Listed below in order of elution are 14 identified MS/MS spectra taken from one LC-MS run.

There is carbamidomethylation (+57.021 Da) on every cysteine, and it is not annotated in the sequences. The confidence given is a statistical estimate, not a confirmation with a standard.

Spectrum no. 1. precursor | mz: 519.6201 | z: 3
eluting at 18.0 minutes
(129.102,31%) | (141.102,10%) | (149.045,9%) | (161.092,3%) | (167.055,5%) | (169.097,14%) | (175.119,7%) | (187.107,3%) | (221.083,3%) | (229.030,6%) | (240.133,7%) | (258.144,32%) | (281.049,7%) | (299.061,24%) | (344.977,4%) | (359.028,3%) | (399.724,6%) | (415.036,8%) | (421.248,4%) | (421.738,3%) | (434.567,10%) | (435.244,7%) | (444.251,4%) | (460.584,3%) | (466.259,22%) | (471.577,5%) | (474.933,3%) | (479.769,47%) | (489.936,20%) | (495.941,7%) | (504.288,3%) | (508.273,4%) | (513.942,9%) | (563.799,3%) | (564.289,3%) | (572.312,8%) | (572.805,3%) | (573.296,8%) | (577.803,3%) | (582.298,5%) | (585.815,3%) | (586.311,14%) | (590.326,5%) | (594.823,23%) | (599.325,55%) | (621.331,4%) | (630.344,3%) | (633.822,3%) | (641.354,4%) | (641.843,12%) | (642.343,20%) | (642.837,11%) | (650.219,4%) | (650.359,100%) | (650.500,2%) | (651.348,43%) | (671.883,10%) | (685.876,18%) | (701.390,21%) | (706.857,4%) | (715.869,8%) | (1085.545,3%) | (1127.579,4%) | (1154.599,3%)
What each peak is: 161.092 y2 +AA, 258.144 y3 +P, 479.769 y9^2, 572.805 y11^2 +AD, 599.325 b5, 586.311 b10^2, 650.359 b11^2 +K, 563.799 y11-H2O^2, 564.289 y11-NH3^2, 642.343 y12-NH3^2, 240.133 b2-NH3, 582.298 b5-NH3, 1154.599 b10-NH3, 577.803 b10-NH3^2, 641.354 b11-H2O^2, 641.843 b11-NH3^2, 513.942 precursor-NH3^3, 141.102 internal-PA-CO, 169.097 internal-PA
Best candidate: KQRADSRESLKPAA, 90%
Modifications: none; Explained intensity: 47%; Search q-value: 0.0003; Source protein: Microtubule-associated protein 1B (MAP1B, P46821)

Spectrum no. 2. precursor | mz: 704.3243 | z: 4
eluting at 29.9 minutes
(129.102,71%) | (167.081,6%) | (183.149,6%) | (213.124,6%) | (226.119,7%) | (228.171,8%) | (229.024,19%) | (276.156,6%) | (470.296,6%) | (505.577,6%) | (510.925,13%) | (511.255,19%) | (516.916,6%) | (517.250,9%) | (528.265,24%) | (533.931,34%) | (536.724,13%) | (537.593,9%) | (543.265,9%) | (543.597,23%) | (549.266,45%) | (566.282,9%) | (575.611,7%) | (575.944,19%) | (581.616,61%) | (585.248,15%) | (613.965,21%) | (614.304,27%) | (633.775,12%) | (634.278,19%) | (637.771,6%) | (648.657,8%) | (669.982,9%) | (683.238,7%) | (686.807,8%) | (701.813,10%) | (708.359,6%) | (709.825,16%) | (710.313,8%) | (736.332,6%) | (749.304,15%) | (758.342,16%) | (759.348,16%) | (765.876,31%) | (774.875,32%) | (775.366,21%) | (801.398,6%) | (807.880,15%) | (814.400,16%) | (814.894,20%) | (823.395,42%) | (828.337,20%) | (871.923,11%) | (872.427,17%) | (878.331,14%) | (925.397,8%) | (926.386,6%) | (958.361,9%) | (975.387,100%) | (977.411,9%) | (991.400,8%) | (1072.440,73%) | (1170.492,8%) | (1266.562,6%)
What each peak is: 276.156 y2 +KE, 749.304 y6, 878.331 y7 +E, 975.387 y8 +P, 1072.440 y9 +P, 536.724 y9^2, 585.248 y10^2 +P, 1266.562 y11 +P, 633.775 y11^2, 228.171 b2 +KV, 774.875 b12^2, 516.916 b12^3, 823.395 b13^2 +P, 549.266 b13^3, 871.923 b14^2 +P, 581.616 b14^3, 613.965 b15^3 +P, 958.361 y8-NH3, 708.359 b11-H2O^2, 765.876 b12-H2O^2, 814.400 b13-H2O^2, 814.894 b13-NH3^2, 517.250 b12^3+i, 614.304 b15^3+i, 872.427 b14^2+i
Best candidate: KVIQWCTHHKDDPPPPEDDENKE, 90%
Modifications: only the fixed ones; Explained intensity: 54%; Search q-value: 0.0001; Source protein: S-phase kinase-associated protein 1 (SKP1, P63208)

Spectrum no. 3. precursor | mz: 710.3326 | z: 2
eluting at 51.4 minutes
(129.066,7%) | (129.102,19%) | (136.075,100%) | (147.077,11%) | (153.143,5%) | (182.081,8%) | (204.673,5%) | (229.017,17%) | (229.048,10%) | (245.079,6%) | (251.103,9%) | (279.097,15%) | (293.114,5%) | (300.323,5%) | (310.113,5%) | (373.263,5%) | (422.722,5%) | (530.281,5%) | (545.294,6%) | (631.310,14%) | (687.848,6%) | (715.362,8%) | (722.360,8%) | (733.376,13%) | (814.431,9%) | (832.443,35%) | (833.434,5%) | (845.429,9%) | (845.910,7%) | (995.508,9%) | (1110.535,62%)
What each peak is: 147.077 y2 +AG, 545.294 b5, 733.376 b7 +ST, 832.443 b8 +V, 995.508 b9 +Y, 1110.535 b10 +D, 129.066 y2-H2O, 715.362 b7-H2O, 814.431 b8-H2O, 251.103 internal-YD-CO, 279.097 internal-YD, 136.075 immonium Y
Best candidate: KLTSDSTVYDYAG, 99%
Modifications: none; Explained intensity: 65%; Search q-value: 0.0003; Source protein: Cytochrome c oxidase subunit 7A2-like, mitochondrial (COX7A2L, O14548)

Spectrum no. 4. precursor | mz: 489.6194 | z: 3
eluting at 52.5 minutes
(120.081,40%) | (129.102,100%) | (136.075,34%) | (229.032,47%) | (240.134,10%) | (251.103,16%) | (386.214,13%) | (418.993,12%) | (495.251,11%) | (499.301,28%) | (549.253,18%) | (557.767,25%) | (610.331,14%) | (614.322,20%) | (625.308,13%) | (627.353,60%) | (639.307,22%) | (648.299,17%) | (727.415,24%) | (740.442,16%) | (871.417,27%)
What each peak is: 386.214 y3 +NRP, 499.301 y4 +L, 627.353 y5 +Q, 740.442 y6 +I, 614.322 b6, 727.415 b7 +L, 610.331 y5-NH3
Best candidate: KNNTVGLIQLNRP, 90%
Modifications: none; Explained intensity: 31%; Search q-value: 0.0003; Source protein: Enoyl-CoA hydratase, mitochondrial (ECHS1, P30084)

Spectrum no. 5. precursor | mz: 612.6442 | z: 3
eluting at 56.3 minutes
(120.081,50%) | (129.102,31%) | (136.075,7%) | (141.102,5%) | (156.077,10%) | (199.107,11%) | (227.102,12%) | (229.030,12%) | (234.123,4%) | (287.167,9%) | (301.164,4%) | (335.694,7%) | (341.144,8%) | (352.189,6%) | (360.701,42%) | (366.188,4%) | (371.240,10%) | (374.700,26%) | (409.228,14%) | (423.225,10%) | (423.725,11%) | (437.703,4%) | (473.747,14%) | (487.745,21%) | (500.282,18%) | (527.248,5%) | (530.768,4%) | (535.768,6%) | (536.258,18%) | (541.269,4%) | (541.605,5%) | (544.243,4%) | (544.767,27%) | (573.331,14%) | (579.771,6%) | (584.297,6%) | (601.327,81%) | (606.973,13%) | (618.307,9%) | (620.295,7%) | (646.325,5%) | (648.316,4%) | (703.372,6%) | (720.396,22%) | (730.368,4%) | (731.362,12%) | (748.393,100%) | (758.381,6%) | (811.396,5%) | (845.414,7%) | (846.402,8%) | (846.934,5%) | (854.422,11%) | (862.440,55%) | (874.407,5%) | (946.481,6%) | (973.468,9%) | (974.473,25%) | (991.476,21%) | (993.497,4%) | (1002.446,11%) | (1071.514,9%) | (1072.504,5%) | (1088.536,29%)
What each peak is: 371.240 y3 +RVP, 500.282 y4 +E, 862.440 y7 +NFT, 991.476 y8 +E, 854.422 y14^2, 601.327 b5, 301.164 b5^2, 748.393 b6 +F, 374.700 b6^2, 423.225 b7^2 +P, 974.473 b8 +E, 487.745 b8^2, 1088.536 b9 +N, 544.767 b9^2, 618.307 b10^2 +F, 811.396 b13^2 +TER, 845.414 y7-NH3, 973.468 y8-H2O, 584.297 b5-NH3, 730.368 b6-H2O, 731.362 b6-NH3, 366.188 b6-NH3^2, 1071.514 b9-NH3, 535.768 b9-H2O^2, 536.258 b9-NH3^2, 573.331 a5, 720.396 a6, 606.973 precursor-NH3^3, 199.107 internal-PE-CO, 227.102 internal-PE, 341.144 internal-PEN, 120.081 immonium F, 423.725 b7^2+i
Best candidate: KCRGVFPENFTERVP, 99%
Modifications: only the fixed ones; Explained intensity: 72%; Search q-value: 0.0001; Source protein: Myc box-dependent-interacting protein 1 (BIN1, O00499)

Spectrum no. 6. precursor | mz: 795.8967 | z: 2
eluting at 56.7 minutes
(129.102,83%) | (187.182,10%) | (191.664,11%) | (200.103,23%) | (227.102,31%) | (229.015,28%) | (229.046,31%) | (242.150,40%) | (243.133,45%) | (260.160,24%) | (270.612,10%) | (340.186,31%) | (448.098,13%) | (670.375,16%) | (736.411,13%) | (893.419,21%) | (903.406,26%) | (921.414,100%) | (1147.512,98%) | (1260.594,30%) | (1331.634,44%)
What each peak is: 260.160 y2 +QL, 670.375 y6, 921.414 b9, 1147.512 b11 +PE, 1260.594 b12 +L, 1331.634 b13 +A, 242.150 y2-H2O, 243.133 y2-NH3, 903.406 b9-H2O, 893.419 a9, 200.103 internal-AQ, 227.102 internal-EP, 340.186 internal-PEL
Best candidate: KVSSSSESEPELAQL, 90%
Modifications: none; Explained intensity: 73%; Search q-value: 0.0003; Source protein: Ankyrin-2 (ANK2, Q01484)

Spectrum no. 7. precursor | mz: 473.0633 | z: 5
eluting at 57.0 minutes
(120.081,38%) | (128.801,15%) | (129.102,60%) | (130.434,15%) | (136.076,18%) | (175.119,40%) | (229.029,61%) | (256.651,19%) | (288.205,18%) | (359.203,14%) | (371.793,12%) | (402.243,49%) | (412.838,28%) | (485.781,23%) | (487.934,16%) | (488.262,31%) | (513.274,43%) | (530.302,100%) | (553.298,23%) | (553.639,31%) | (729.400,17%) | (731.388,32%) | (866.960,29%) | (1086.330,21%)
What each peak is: 175.119 y1 +R, 288.205 y2 +L, 402.243 y3 +N, 530.302 y4 +Q, 129.102 b2^2 +KK, 485.781 b9^2, 731.388 b13^2, 487.934 b13^3, 866.960 b16^2 +LTG, 513.274 y4-NH3, 136.076 immonium Y
Best candidate: KKLLVGSEDYGRDLTGVQNLR, 90%
Modifications: none; Explained intensity: 57%; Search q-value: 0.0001; Source protein: Spectrin alpha chain, non-erythrocytic 1 (SPTAN1, Q13813)

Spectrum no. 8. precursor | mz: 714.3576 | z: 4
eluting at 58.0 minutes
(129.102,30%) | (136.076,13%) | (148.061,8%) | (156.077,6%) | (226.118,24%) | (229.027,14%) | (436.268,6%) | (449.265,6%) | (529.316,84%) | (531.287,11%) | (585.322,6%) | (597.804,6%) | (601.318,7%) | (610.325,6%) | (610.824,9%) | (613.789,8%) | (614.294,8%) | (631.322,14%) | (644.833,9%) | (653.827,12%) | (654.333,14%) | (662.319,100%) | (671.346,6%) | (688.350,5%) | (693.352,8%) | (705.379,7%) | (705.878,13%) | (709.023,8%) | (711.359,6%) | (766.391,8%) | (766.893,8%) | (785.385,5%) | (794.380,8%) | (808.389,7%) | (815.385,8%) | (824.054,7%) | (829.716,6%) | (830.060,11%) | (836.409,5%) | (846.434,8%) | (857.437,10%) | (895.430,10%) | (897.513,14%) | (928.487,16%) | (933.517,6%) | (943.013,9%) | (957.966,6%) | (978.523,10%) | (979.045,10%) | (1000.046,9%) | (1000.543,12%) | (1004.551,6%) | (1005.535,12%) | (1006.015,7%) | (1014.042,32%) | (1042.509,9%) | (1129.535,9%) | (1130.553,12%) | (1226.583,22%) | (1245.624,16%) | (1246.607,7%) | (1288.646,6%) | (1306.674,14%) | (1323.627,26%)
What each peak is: 148.061 y1 +E, 631.322 y5, 794.380 y6 +Y, 895.430 y7 +T, 1042.509 y8 +F, 1129.535 y9 +S, 1226.583 y10 +P, 613.789 y10^2, 1323.627 y11 +P, 662.319 y11^2, 436.268 b4, 933.517 b9, 1004.551 b10 +A, 531.287 b11^2 +G, 610.325 b13^2 +TG, 1306.674 b14 +S, 766.391 b16^2 +PQ, 614.294 y5-NH3, 601.318 b13-H2O^2, 1288.646 b14-H2O, 644.833 b14-H2O^2, 693.352 b15-H2O^2, 136.076 immonium Y, 610.824 b13^2+i, 766.893 b16^2+i
Best candidate: KLGHPEALSAGTGSPQPPSFTYAQQRE, 99%
Modifications: none; Explained intensity: 41%; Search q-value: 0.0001; Source protein: Zyxin (ZYX, Q15942)

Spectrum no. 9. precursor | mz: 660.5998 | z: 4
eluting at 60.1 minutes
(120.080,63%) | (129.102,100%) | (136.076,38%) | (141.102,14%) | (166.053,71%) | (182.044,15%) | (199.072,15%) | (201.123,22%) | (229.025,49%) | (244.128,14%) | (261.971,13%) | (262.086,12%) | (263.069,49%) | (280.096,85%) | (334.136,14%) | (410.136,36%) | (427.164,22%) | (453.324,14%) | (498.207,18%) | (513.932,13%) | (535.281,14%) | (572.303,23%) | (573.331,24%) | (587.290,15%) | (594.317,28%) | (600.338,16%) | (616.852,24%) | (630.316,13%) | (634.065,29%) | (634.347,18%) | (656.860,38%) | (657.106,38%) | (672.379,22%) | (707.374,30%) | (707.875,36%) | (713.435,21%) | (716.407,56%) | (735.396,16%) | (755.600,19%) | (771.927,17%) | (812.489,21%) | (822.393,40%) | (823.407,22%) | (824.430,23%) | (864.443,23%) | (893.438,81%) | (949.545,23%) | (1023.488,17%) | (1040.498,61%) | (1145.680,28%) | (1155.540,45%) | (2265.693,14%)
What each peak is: 600.338 y5, 713.435 y6 +L, 812.489 y7 +V, 949.545 y8 +H, 1145.680 y10 +PV, 573.331 y10^2, 616.852 y11^2 +S, 716.407 y13^2 +AQ, 535.281 b5, 634.347 b6 +V, 735.396 b7 +T, 864.443 b8 +E, 672.379 y12-NH3^2, 707.875 y13-NH3^2, 771.927 y14-NH3^2, 136.076 immonium Y
Best candidate: KSVYGVTEESQAQSPVHVLSQPIR, 90%
Modifications: none; Explained intensity: 25%; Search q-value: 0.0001; Source protein: Regulator of G-protein signaling 6 (RGS6, P49758)

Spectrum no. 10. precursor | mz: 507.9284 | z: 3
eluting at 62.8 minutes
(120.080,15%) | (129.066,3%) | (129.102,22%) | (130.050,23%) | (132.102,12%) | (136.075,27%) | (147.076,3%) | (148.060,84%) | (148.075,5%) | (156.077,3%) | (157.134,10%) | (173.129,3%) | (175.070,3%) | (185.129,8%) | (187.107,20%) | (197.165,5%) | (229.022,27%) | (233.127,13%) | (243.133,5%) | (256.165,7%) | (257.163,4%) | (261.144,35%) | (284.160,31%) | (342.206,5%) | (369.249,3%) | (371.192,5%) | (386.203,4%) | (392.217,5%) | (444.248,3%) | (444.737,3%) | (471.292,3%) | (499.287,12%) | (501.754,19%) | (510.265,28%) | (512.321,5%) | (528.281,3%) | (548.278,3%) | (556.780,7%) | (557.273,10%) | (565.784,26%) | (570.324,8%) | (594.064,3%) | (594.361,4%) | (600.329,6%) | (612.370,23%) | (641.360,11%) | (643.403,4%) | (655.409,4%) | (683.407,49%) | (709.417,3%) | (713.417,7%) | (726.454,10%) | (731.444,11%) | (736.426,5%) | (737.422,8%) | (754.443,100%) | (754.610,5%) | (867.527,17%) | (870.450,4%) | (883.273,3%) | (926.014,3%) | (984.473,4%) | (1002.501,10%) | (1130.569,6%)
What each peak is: 132.102 y1 +L, 392.217 y3 +PY, 471.292 b3 +KRW, 600.329 b4 +E, 713.417 b5 +L, 444.248 b7^2 +SS, 1002.501 b8 +D, 501.754 b8^2, 1130.569 b9 +Q, 565.784 b9^2, 870.450 b7-NH3, 984.473 b8-H2O, 556.780 b9-H2O^2, 557.273 b9-NH3^2, 136.075 immonium Y
Best candidate: KRWELSSDQPYL, 99%
Modifications: none; Explained intensity: 18%; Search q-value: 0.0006; Source protein: NADH dehydrogenase [ubiquinone] 1 alpha subcomplex subunit 7 (NDUFA7, O95182)
Probably co-isolated: KQEILAALE/2 at m/z 507.79, with 148.060 y1, 257.163 b2, 261.144 y2, 386.203 b3, 499.287 b4, 612.370 b5, 683.407 b6

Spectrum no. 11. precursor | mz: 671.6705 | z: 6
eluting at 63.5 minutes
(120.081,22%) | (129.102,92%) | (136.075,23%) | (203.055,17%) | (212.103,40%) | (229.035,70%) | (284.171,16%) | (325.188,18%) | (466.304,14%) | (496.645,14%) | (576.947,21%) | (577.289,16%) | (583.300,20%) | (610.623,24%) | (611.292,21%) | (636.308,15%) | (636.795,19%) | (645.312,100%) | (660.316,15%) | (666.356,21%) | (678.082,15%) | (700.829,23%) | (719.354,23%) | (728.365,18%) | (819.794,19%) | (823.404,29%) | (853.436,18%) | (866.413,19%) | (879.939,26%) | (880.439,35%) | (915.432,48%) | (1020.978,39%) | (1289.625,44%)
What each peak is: 284.171 y2 +HK, 728.365 y6, 1289.625 y12, 645.312 y12^2, 823.404 y15^2 +DIQ, 879.939 y16^2 +L, 719.354 b14^2, 576.947 b16^3 +YQ, 915.432 b17^2 +T, 610.623 b17^3, 1020.978 b19^2 +PN, 129.102 y1-H2O, 636.308 y12-H2O^2, 636.795 y12-NH3^2, 700.829 y13-NH3^2, 212.103 internal-PN, 325.188 internal-PNI, 136.075 immonium Y, 880.439 y16^2+i
Best candidate: KEAIAEHAKDTGEGYQTPNIILDIQPGGNHVIEDSHK, 90%
Modifications: none; Explained intensity: 69%; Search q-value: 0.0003; Source protein: Prolyl endopeptidase-like (PREPL, Q4J6C6)

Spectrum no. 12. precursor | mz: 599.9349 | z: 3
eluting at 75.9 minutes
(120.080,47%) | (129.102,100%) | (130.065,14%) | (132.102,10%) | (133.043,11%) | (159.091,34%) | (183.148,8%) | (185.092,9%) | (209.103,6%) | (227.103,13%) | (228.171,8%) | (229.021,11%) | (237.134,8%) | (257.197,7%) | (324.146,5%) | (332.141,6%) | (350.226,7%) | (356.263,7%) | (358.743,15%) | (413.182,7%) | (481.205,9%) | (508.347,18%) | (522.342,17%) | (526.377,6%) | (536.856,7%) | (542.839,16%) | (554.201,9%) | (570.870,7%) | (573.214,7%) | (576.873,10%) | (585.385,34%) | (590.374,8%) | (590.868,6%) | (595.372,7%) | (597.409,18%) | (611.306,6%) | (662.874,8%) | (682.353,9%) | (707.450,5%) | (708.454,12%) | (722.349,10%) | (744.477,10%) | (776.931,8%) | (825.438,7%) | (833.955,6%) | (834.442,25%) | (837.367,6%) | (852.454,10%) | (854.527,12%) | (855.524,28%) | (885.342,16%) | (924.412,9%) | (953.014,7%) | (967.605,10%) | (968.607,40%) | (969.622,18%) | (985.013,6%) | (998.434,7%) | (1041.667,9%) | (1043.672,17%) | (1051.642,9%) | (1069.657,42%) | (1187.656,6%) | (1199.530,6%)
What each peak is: 332.141 y3 +PSE, 885.342 y7, 998.434 y8 +L, 228.171 b2 +KV, 133.043 immonium C(cam), 159.091 immonium W
Best candidate: KVPEWCLDDWHPSE, 90%
Modifications: only the fixed ones; Explained intensity: 9%; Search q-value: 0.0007; Source protein: NADH dehydrogenase [ubiquinone] 1 beta subcomplex subunit 9 (NDUFB9, Q9Y6M9)

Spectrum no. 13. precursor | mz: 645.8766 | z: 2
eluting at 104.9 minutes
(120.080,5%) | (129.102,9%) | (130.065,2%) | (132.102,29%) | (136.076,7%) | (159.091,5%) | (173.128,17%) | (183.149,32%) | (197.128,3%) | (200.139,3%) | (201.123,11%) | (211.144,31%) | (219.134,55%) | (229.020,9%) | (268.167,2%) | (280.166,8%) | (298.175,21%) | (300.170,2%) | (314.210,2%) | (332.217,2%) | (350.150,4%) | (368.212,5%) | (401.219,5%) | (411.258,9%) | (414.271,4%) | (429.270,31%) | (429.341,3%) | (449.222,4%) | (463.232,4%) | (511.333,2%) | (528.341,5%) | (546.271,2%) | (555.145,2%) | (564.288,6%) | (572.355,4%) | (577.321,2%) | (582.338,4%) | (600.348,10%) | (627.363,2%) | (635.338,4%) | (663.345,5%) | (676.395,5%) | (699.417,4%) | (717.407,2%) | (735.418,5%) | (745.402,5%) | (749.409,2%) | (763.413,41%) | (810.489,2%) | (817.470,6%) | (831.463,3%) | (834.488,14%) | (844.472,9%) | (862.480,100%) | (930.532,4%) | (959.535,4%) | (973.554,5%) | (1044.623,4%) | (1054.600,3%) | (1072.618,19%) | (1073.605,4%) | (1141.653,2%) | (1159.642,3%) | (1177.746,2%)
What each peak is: 132.102 y1 +L, 219.134 y2 +S, 332.217 y3 +L, 429.270 y4 +P, 528.341 y5 +V, 200.139 b2 +KA, 414.271 b4 +TL, 600.348 b5 +W, 763.413 b6 +Y, 862.480 b7 +V, 959.535 b8 +P, 1072.618 b9 +L, 1159.642 b10 +S, 201.123 y2-H2O, 314.210 y3-H2O, 411.258 y4-H2O, 1073.605 y9-H2O, 582.338 b5-H2O, 745.402 b6-H2O, 844.472 b7-H2O, 1054.600 b9-H2O, 572.355 a5, 735.418 a6, 834.488 a7, 1044.623 a9, 183.149 internal-PL-CO, 197.128 internal-VP, 211.144 internal-PL, 280.166 internal-PLS-H2O, 298.175 internal-PLS, 300.170 internal-LW, 350.150 internal-WY, 401.219 internal-TLW, 463.232 internal-LWY, 546.271 internal-WYVP, 136.076 immonium Y, 159.091 immonium W
Best candidate: KATLWYVPLSL, 99%
Modifications: none; Explained intensity: 81%; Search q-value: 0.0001; Source protein: Cytosolic acyl coenzyme A thioester hydrolase (ACOT7, O00154)

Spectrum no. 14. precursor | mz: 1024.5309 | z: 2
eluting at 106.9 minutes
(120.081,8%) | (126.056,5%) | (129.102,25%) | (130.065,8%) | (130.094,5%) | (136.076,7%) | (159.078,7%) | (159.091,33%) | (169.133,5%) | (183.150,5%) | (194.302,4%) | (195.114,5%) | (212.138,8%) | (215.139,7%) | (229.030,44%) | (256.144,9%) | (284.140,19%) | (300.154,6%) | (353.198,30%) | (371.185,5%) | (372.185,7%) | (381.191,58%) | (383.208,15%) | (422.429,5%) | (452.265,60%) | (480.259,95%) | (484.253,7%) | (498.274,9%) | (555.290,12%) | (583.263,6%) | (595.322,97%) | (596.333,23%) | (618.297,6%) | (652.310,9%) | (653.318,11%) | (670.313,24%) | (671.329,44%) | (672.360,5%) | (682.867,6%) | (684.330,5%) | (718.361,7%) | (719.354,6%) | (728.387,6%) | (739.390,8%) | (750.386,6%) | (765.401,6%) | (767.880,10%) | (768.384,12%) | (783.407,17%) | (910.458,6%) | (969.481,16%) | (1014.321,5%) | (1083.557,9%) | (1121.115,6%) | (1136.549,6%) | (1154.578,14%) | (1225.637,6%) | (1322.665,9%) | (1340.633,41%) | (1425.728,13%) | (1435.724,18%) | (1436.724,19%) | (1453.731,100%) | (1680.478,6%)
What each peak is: 215.139 y2 +VP, 498.274 y4 +PW, 595.322 y5 +P, 372.185 b3 +KNE, 671.329 b6 +PTT, 768.384 b7 +P, 1154.578 b10 +SWL, 1225.637 b11 +A, 1340.633 b12 +D, 1453.731 b13 +I, 383.208 y3-H2O, 480.259 y4-H2O, 653.318 b6-H2O, 750.386 b7-H2O, 1435.724 b13-H2O, 1436.724 b13-NH3, 718.361 b13-H2O^2, 1425.728 a13, 300.154 internal-PTT, 381.191 internal-PPW, 484.253 internal-PSWL, 555.290 internal-PSWLA, 670.313 internal-PTTPSW, 159.091 immonium W
Best candidate: KNEPTTPSWLADIPPWVP, 99%
Modifications: none; Explained intensity: 60%; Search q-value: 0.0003; Source protein: Microtubule-associated protein 1A (MAP1A, P78559)

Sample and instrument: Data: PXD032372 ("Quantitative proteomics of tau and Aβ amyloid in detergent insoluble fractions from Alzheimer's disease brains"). The sample analysed here came from Homo sapiens. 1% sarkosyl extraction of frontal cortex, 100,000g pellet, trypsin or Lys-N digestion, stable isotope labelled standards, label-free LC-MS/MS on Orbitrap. For digestion, Lys-N was used. The mass spectrometer used was Orbitrap Eclipse, with HCD as the fragmentation method.